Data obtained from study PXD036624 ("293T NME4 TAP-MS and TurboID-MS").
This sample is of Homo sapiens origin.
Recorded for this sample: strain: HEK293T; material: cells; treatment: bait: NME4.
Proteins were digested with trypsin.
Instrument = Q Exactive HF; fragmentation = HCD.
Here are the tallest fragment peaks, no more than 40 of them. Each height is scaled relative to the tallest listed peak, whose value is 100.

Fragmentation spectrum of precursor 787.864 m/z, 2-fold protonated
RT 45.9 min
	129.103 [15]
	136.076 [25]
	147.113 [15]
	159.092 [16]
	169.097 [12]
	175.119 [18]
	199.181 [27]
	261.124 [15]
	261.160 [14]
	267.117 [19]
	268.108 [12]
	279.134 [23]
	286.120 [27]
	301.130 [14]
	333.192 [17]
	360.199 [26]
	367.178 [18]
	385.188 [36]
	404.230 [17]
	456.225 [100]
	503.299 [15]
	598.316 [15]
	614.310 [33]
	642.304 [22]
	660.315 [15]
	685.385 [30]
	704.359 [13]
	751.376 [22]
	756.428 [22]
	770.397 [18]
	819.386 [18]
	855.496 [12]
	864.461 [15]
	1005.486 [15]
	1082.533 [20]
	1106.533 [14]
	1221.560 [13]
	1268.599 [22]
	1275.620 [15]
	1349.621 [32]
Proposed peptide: [+42.0106]-TYGESMLYLDGQR
Posterior probability: 0.85
Alternative assignments: another sequence or form 0.15
Backbone bonds with an ion: 6 of 12 | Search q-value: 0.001 | Protein match: Acyl-coenzyme A thioesterase 9, mitochondrial (ACOT9, Q9Y305) | Taxon: Homo sapiens | Neutral mass: 1573.713 Da | Order taken from the database: T1-Y2, G3-E4, S5-M6, Y8-D10, G11-Q12
Assigned peaks: 175.119: y1 | 360.199: y3 | 751.376: y6 | 864.461: y7 | 1082.533: y9 | 1268.599: y11 | 279.134: a2 | 136.076: Imm-Y